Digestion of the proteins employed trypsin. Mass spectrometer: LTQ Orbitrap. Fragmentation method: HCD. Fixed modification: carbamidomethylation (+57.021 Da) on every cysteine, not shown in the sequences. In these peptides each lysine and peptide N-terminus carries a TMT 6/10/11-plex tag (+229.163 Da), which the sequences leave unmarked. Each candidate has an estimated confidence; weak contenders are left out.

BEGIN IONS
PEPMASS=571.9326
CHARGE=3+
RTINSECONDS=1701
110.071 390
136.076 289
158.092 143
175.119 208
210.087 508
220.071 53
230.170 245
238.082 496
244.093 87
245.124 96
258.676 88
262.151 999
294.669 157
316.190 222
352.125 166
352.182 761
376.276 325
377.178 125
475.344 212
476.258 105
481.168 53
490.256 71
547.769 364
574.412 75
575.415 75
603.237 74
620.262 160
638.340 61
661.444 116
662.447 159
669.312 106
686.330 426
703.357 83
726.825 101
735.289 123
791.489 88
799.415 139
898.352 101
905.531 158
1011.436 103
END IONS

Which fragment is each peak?
175.119 (y1+), 262.151 (y2+), 377.178 (y3+), 620.262 (y5+), 735.289 (y6+), 898.352 (y7+), 1011.436 (y8+), 294.669 (b3++), 703.357 (b4+), 352.182 (b4++), 490.256 (b6++), 547.769 (b7++), 669.312 (b9++), 726.825 (b10++), 158.092 (y1-NH3+), 245.124 (y2-NH3+), 603.237 (y5-NH3+), 686.330 (b4-NH3+), 799.415 (b5-NH3+), 244.093 (int. DQ), 136.076 (imm(Y)), 230.170 (intact tag)

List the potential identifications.
SRDDLYDQDDSR 0.99

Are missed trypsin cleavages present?
1 missed: after R2.

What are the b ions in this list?
b3, b4, b6, b7, b9 and b10.

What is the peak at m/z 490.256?
Assignment for m/z 490.256: b6++, i.e. the first 6 residues (SRDDLY), charge 2+.

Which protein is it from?
Lipolysis-stimulated lipoprotein receptor (LSR, Q86X29, Homo sapiens), residues 530 to 541.